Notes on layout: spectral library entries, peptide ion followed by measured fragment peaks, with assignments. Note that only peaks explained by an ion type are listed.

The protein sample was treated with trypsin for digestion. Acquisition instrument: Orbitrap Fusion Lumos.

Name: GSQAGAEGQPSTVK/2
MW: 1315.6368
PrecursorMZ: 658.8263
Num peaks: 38
101.07 50 Imm-Q
117.06 3 a2
127.05 9 b2-H2O
129.07 10 int AG
129.10 4 y1-H2O
130.09 3 y1-NH3
145.06 5 b2
147.11 11 y1
172.11 2 int QA-CO
186.09 3 int GQ
198.09 5 int SQ-H2O
200.10 7 int QA
201.09 2 int AE
216.10 6 int SQ
246.18 5 y2
255.11 18 b3-H2O
258.11 4 int GAE
273.12 18 b3
283.14 6 int GQP
297.12 5 int EGQ-H2O
315.13 5 int EGQ
326.15 7 b4-H2O
344.16 12 b4
347.23 4 y3
383.17 5 b5-H2O
385.21 6 int PSTV
434.26 6 y4
454.20 4 b6-H2O
513.30 3 y5-H2O
531.31 100 y5
642.35 8 y6-NH3
716.39 40 y7
845.43 36 y8
916.47 25 y9
955.49 4 y10-H2O
973.49 97 y10
1044.53 52 y11
1154.57 11 y12-H2O
Chance of being right: 99%

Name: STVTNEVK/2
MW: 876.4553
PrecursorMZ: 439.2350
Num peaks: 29
102.05 3 Imm-E
129.10 22 y1-H2O
130.09 16 y1-NH3
147.11 24 y1
161.09 46 a2
171.08 19 b2-H2O
173.13 31 int TV-CO
183.11 8 int TV-H2O
189.09 31 b2
201.12 15 int TV
216.10 17 int TN
244.09 17 int NE
246.18 26 y2
270.14 11 b3-H2O
297.16 5 int VTN-H2O
315.17 7 int VTN
343.16 8 int NEV
345.14 33 int TNE
357.21 11 y3-H2O
375.23 8 y3
416.21 8 int TVTN
430.23 5 p-H2O++
444.21 35 int VTNE
489.26 18 y4
590.31 100 y5
671.37 7 y6-H2O
672.36 4 y6-NH3
689.38 86 y6
790.44 4 y7
Chance of being right: 99%

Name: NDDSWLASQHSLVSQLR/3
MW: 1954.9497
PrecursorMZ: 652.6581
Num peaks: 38
101.07 5 Imm-Q
110.07 17 Imm-H
159.09 31 Imm-W
175.12 13 y1
185.05 10 int DS-H2O
202.08 19 a2
203.07 5 int DS
213.05 9 b2-NH3
216.10 6 int SQ
230.08 38 b2
246.12 6 int SW-CO
274.12 10 int SW
328.08 10 b3-NH3
345.10 10 b3
371.14 13 int DSW-H2O
387.20 5 int SWL
389.14 7 int DSW
414.12 5 b4-H2O
415.11 8 b4-NH3
432.13 8 b4
503.29 32 y4
525.29 8 y9-H2O++
602.36 34 y5
715.45 30 y6
762.91 9 y13++
802.48 87 y7
921.52 13 y8-H2O
939.54 100 y8
1050.56 16 y9-NH3
1067.60 15 y9
1154.62 76 y10
1207.65 21 y11-H2O
1225.66 97 y11
1320.74 9 y12-H2O
1338.74 69 y12
1507.80 11 y13-NH3
1611.85 18 y14
1726.88 28 y15
Chance of being right: 99%